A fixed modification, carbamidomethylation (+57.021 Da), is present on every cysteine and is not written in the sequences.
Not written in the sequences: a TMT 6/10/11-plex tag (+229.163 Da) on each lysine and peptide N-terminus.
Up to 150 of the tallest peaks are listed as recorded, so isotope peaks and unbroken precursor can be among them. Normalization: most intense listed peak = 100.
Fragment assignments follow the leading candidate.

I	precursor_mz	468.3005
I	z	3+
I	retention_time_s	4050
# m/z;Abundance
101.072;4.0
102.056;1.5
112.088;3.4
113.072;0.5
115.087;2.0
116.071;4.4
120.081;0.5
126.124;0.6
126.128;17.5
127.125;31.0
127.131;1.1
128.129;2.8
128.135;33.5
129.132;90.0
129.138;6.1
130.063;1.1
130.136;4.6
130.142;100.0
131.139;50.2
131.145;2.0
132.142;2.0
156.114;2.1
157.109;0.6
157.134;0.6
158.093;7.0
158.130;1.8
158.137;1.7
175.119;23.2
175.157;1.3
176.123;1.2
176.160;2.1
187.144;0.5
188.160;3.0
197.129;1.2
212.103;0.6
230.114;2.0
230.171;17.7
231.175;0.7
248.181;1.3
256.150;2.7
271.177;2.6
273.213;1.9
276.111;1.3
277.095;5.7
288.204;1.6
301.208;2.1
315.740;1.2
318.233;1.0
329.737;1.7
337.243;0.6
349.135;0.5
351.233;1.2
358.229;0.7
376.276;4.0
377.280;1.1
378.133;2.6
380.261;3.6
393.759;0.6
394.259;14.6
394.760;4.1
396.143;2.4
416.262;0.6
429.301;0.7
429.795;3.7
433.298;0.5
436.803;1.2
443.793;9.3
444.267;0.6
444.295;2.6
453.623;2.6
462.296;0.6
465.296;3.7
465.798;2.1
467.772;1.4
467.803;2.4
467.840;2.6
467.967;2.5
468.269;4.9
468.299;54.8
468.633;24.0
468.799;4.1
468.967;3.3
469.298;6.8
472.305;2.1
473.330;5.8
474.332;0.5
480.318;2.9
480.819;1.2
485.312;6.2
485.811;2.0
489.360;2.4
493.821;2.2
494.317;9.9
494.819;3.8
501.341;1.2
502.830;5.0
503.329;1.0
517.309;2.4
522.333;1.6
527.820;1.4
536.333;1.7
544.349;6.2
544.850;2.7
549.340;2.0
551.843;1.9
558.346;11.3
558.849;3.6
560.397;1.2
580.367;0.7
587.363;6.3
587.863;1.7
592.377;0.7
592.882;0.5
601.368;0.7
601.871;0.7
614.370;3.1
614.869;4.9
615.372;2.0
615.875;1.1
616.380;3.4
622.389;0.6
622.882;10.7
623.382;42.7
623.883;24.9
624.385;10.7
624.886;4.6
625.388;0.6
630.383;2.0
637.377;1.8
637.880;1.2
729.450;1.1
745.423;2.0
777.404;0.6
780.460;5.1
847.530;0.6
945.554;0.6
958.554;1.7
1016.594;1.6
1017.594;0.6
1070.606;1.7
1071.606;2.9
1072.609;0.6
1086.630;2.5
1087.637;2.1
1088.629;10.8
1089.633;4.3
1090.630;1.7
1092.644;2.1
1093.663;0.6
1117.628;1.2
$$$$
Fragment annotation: 130.14 reporter ion; 129.13 reporter ion; 468.30 parent^3; 131.14 reporter ion; 128.14 reporter ion; 127.13 reporter ion; 468.63 parent^3 13C; 175.12 y1; 230.17 whole tag; 126.13 reporter ion; 394.26 b3^2; 558.35 b6^2; 494.32 b5^2; 443.79 b4^2; 158.09 y1-NH3; 485.31 b5-H2O^2; 129.14 reporter ion; 130.14 reporter ion; 394.76 b3^2 13C; 101.07 immonium Q; 494.82 b5^2 13C; 558.85 b6^2 13C; 616.38 y5; 112.09 immonium R-NH3; 468.97 parent^3 13C2; 128.13 reporter ion; 444.30 b4^2 13C; 271.18 y2-NH3; 517.31 y4; 301.21 b1; 132.14 reporter ion 13C; 131.15 reporter ion; 549.34 b6-H2O^2; 745.42 y6; 485.81 b5-H2O^2 13C; 551.84 y7^2; 273.21 a1; 329.74 b2^2; 288.20 y2; 102.06 immonium E; 176.12 y1 13C; 127.13 reporter ion; 231.18 whole tag 13C; 126.12 reporter ion; 462.30 parent-H2O^3; 157.11 y1-H2O; 416.26 y3
Putative peptide: AKEVTQLR
Probability: 0.99
Calculated mass: 1401.8709 Da; Precursor mass error: +6.2 ppm; From protein: Keratin, type I cytoskeletal 9 (KRT9, P35527); Position in protein: 367-374; Specificity: one end was not made by the enzyme; Order not fixed by the main ion series: none

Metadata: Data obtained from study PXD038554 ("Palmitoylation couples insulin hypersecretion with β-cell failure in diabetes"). The sample was obtained from Mus musculus. Sample conditions: material: pancreatic islets; extract: acyl-RAC palmitoylated protein enrichment. Digestion of the proteins employed trypsin. Data were collected on Q Exactive HF.